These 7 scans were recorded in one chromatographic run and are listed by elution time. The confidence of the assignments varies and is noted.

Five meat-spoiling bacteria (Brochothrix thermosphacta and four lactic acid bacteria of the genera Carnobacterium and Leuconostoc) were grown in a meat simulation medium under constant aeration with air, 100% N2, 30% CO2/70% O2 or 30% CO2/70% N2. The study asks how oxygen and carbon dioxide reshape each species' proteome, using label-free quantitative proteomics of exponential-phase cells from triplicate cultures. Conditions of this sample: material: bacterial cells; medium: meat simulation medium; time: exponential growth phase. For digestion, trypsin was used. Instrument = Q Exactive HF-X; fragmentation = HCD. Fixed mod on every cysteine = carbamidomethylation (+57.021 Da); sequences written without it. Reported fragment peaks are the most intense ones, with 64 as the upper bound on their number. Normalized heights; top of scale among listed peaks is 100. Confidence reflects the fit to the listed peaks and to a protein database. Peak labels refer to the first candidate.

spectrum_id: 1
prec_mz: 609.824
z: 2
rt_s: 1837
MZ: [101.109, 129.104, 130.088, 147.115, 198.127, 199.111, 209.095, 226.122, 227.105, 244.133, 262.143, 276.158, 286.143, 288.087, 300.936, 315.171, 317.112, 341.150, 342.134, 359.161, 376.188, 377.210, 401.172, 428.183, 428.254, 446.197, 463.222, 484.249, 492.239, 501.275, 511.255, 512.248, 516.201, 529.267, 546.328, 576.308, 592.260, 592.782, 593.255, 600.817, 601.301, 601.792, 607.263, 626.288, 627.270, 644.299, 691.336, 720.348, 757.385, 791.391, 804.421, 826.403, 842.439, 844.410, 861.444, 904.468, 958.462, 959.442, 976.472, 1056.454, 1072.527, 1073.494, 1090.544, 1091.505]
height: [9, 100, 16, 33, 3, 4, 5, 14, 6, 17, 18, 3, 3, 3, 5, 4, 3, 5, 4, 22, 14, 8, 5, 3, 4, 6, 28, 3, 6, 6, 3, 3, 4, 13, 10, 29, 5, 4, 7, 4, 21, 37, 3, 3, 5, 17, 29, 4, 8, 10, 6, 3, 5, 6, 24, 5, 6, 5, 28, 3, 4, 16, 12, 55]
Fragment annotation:
| m/z | ion |
|---|---|
| 147.115 | y(1) |
| 276.158 | y(2) |
| 377.210 | y(3) |
| 492.239 | y(4) |
| 607.263 | y(5) |
| 720.348 | y(6) |
| 791.391 | y(7) |
| 904.468 | y(8) |
| 1090.544 | y(10) |
| 315.171 | b(3) |
| 428.254 | b(4) |
| 842.439 | b(8) |
| 1072.527 | b(10) |
| 129.104 | y(1)-H2O |
| 130.088 | y(1)-NH3 |
| 1073.494 | y(10)-NH3 |
| 101.109 | a(1) |
| 600.817 | parent-H2O^2+ |
| 601.301 | parent-NH3^2+ |
Possible identities:
#1 KGEIALDDTEK [99%]
Matched intensity: 35%
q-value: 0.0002

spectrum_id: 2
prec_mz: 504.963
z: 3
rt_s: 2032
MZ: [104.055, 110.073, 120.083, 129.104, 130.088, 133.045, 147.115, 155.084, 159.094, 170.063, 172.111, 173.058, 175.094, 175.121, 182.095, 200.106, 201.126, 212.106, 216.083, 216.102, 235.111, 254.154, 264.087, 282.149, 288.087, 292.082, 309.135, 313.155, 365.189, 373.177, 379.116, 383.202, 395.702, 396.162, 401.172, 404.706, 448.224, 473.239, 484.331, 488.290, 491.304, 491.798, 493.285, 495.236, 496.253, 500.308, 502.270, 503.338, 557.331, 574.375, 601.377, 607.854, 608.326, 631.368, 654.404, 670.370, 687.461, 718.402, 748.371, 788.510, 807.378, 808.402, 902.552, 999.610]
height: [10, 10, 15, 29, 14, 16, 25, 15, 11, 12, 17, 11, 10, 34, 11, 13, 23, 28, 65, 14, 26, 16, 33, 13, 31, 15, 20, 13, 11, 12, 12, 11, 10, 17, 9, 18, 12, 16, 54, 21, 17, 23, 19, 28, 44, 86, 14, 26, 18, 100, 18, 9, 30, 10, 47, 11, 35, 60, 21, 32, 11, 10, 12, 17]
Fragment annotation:
| m/z | ion |
|---|---|
| 175.121 | y(1) |
| 503.338 | y(4) |
| 574.375 | y(5) |
| 687.461 | y(6) |
| 788.510 | y(7) |
| 902.552 | y(8) |
| 999.610 | y(9) |
| 500.308 | y(9)^2+ |
| 557.331 | y(10)^2+ |
| 607.854 | y(11)^2+ |
| 200.106 | b(2) |
| 491.304 | y(9)-H2O^2+ |
| 491.798 | y(9)-NH3^2+ |
| 182.095 | b(2)-H2O |
| 282.149 | b(3)-NH3 |
| 383.202 | b(4)-NH3 |
| 496.253 | b(5)-H2O |
| 808.402 | b(8)-H2O |
| 172.111 | a(2) |
| 313.155 | TNP internal |
Possible identities:
#1 QAVTNPNTIASIKR [99%]
Matched intensity: 37%
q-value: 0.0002
Probably co-isolated: CMSM(+15.99)PLVR, charge 2, m/z 505.24; its peaks: b(2) 292.082, b(3) 379.116, y(4) 484.331, y(5) 631.368, y(6) 718.402

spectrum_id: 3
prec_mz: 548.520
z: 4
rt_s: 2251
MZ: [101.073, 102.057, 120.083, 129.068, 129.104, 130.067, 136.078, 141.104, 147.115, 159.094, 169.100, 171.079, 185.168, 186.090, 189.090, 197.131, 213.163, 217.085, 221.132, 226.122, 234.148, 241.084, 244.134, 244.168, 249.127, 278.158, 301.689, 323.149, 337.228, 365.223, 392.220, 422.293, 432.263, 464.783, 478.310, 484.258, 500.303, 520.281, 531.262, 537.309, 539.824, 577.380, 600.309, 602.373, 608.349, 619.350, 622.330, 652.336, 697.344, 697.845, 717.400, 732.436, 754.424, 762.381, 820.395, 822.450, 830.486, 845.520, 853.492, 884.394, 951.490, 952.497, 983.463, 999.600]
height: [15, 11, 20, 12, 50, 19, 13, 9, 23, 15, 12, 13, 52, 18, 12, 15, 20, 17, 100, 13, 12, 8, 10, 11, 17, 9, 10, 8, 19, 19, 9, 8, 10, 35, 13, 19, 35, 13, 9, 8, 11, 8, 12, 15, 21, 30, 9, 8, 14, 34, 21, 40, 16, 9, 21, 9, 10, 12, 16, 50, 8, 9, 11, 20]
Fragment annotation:
| m/z | ion |
|---|---|
| 432.263 | y(3) |
| 602.373 | y(5) |
| 301.689 | y(5)^2+ |
| 717.400 | y(6) |
| 830.486 | y(7) |
| 652.336 | y(11)^2+ |
| 697.344 | y(17)^3+ |
| 217.085 | b(2) |
| 600.309 | y(10)-NH3^2+ |
| 189.090 | a(2) |
| 101.073 | imm. Q |
| 102.057 | imm. E |
| 159.094 | imm. W |
Possible identities:
#1 TDENKNWSQEEIDGIKER [90%]
Matched intensity: 15%
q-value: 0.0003
Probably co-isolated: TFGQEQEDVADFKK, charge 3, m/z 547.94; its peaks: y(1) 147.115, b(2) 249.127, y(4) 537.309, y(5) 608.349, y(7) 822.450, y(8) 951.490

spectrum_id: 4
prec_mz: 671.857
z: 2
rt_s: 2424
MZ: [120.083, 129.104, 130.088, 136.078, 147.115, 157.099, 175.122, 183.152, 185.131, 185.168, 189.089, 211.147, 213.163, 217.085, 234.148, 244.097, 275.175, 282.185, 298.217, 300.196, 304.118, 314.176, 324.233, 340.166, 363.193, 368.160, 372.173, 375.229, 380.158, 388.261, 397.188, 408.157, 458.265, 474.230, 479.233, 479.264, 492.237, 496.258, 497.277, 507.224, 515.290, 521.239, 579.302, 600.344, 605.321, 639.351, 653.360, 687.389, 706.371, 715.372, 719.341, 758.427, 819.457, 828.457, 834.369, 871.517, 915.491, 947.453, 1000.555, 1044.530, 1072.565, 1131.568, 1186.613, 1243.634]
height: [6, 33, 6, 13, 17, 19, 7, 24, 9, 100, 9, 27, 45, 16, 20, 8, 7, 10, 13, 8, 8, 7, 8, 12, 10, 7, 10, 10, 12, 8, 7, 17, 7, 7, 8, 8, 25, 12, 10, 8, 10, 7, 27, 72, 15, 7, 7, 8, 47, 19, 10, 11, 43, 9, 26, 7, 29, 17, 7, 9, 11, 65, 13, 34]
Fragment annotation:
| m/z | ion |
|---|---|
| 175.122 | y(1) |
| 687.389 | y(6) |
| 758.427 | y(7) |
| 871.517 | y(8) |
| 1000.555 | y(9) |
| 244.097 | b(2) |
Possible identities:
#1 ENVELASQISPR [80%]

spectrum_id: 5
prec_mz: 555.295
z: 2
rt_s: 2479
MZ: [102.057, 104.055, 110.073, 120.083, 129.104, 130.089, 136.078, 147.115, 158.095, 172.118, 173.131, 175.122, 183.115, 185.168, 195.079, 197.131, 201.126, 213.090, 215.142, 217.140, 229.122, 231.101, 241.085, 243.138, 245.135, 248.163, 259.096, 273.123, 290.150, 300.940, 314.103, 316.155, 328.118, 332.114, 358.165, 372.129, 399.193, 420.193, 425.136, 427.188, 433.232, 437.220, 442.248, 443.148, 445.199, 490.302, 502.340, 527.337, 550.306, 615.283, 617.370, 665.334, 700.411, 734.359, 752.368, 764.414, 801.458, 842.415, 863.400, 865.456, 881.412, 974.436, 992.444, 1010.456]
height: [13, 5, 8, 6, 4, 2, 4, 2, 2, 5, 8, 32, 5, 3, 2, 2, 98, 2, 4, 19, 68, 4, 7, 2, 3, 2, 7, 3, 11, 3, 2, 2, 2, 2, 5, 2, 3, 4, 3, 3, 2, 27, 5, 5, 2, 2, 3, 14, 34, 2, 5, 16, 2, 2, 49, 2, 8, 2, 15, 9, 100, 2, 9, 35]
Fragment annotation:
| m/z | ion |
|---|---|
| 175.122 | y(1) |
| 502.340 | y(4) |
| 617.370 | y(5) |
| 764.414 | y(6) |
| 865.456 | y(7) |
| 433.232 | y(7)^2+ |
| 245.135 | b(2) |
| 158.095 | y(1)-NH3 |
| 700.411 | y(6)-CH4SO |
| 801.458 | y(7)-CH4SO |
| 217.140 | a(2) |
| 104.055 | imm. M |
Possible identities:
#1 MITM(+15.99)DTIIR [90%]
Matched intensity: 13%
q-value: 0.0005
Probably co-isolated: VEESDLFDR, charge 2, m/z 555.27; its peaks: b(2) 229.122, y(2) 290.150, b(3) 358.165, y(3) 437.220, b(4) 445.199, y(4) 550.306, y(5) 665.334, y(6) 752.368, y(7) 881.412, y(8) 1010.456

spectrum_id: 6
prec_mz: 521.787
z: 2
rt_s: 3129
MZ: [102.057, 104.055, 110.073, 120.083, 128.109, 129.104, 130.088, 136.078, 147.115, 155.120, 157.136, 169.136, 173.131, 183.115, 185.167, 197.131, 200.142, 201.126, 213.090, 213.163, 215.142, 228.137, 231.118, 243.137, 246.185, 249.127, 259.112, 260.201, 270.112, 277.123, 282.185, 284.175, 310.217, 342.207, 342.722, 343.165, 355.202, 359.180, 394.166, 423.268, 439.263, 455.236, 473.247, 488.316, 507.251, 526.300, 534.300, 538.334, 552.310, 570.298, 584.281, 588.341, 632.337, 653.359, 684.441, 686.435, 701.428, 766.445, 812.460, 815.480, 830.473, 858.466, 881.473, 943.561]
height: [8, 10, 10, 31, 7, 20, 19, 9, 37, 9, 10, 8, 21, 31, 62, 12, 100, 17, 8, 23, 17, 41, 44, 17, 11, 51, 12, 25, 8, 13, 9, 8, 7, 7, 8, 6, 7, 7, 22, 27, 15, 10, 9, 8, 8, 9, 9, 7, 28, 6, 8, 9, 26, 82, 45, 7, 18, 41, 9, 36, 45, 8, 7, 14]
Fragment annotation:
| m/z | ion |
|---|---|
| 147.115 | y(1) |
| 260.201 | y(2) |
| 423.268 | y(3) |
| 552.310 | y(4) |
| 653.359 | y(5) |
| 766.445 | y(6) |
| 277.123 | b(2) |
| 129.104 | y(1)-H2O |
| 130.088 | y(1)-NH3 |
| 534.300 | y(4)-H2O |
| 259.112 | b(2)-H2O |
| 473.247 | b(4)-H2O |
| 102.057 | a(1) |
| 249.127 | a(2) |
| 394.166 | TEY internal |
| 507.251 | LTEY internal |
| 120.083 | imm. F |
| 136.078 | imm. Y |
Possible identities:
#1 EFLTEYLK [99%]
Matched intensity: 36%
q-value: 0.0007

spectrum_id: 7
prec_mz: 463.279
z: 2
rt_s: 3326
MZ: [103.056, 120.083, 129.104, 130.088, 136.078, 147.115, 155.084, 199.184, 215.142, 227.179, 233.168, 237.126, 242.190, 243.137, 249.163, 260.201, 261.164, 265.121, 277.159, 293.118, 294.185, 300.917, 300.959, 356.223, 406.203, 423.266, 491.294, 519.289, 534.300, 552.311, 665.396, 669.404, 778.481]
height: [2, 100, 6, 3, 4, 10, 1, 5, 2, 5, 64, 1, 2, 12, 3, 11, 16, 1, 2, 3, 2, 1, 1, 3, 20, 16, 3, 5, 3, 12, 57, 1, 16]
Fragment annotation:
| m/z | ion |
|---|---|
| 147.115 | y(1) |
| 260.201 | y(2) |
| 423.266 | y(3) |
| 552.311 | y(4) |
| 665.396 | y(5) |
| 778.481 | y(6) |
| 261.164 | b(2) |
| 129.104 | y(1)-H2O |
| 130.088 | y(1)-NH3 |
| 242.190 | y(2)-H2O |
| 534.300 | y(4)-H2O |
| 233.168 | a(2) |
| 199.184 | LL-CO internal |
| 215.142 | LE-CO internal |
| 227.179 | LL internal |
| 243.137 | LE internal |
| 249.163 | YL-CO internal |
| 265.121 | EY-CO internal |
| 277.159 | YL internal |
| 293.118 | EY internal |
| 356.223 | LLE internal |
| 406.203 | LEY internal |
| 519.289 | LLEY internal |
| 120.083 | imm. F |
| 136.078 | imm. Y |
Possible identities:
#1 FLLEYLK [99%]
Matched intensity: 97%
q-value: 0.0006